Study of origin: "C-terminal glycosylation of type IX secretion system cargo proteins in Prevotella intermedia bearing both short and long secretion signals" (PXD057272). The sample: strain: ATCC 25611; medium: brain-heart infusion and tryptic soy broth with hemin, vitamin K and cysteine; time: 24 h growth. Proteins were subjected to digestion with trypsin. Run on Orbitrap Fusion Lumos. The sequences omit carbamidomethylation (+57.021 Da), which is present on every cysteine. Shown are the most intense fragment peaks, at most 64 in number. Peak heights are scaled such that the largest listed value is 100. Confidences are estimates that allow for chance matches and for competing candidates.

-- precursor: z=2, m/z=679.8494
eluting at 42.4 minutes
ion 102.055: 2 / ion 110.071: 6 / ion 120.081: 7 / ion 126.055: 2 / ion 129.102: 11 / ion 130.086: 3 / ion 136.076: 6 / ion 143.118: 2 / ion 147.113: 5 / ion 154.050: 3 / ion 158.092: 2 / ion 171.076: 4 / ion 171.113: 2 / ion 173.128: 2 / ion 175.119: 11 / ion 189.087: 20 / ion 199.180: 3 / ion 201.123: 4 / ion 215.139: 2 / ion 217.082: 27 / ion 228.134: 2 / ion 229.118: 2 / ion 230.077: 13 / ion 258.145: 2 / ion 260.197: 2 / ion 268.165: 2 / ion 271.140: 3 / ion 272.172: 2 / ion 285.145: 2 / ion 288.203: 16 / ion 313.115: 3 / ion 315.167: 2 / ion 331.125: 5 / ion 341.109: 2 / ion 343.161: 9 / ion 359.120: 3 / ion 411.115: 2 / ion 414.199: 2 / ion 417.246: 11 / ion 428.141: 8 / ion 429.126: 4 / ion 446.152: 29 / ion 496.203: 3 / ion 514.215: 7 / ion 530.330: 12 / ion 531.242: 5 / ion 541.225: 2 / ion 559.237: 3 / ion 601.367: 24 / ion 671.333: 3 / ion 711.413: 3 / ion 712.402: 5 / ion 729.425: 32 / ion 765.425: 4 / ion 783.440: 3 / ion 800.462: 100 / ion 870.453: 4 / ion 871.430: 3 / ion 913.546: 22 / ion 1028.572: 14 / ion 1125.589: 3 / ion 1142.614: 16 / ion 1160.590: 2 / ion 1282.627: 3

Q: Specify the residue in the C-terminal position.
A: R, that is, arginine.

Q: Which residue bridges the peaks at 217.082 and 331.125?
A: Difference 114.043, in line with asparagine (N) (residue mass 114.043).

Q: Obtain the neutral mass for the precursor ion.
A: The neutral mass is 1357.684 Da, from (m/z − 1.00728) × 2.

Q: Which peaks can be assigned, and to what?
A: imm E at 102.06 | y1-17 at 158.09 | y1 at 175.12 | a2 at 189.09 | internal DI-28 at 201.12 | b2 at 217.08 | internal DI at 229.12 | internal ND at 230.08 | internal AQA at 271.14 | y2 at 288.20 | b3-18 at 313.12 | b3 at 331.13 | internal END-18 at 341.11 | internal NDI at 343.16 | internal END at 359.12 | internal NDIA at 414.20 | y3 at 417.25 | b4-18 at 428.14 | b4-17 at 429.13 | b4 at 446.15 | y4 at 530.33 | a5 at 531.24 | b5-18 at 541.23 | b5 at 559.24 | y5 at 601.37 | prec-17^2+ at 671.33 | y6-18 at 711.41 | y6-17 at 712.40 | y6 at 729.43 | y7-17 at 783.44 | y7 at 800.46 | y8 at 913.55 | y9 at 1028.57 | y10-17 at 1125.59 | y10 at 1142.61

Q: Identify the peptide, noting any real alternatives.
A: SENDIAQALELR (99%)

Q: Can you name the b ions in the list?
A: b2, b3, b4 and b5.